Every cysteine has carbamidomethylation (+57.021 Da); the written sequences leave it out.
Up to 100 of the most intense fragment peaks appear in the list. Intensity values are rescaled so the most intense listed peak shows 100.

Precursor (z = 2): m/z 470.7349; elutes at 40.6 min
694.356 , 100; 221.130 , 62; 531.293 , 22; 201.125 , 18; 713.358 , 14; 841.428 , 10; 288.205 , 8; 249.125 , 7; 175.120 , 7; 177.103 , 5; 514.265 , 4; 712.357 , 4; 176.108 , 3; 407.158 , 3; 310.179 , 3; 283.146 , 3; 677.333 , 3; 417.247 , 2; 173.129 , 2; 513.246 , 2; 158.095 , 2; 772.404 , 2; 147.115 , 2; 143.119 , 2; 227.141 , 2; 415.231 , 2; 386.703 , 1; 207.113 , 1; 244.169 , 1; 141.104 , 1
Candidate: not identified

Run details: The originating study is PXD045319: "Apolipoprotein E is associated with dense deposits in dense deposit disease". organism=Homo sapiens. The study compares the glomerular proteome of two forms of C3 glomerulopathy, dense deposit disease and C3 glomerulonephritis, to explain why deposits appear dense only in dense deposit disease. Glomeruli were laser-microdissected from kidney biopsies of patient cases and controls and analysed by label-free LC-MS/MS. Sample conditions: material: laser-microdissected glomeruli (FFPE kidney biopsy); clinical group: C3 glomerulonephritis. Proteolytic enzyme: trypsin.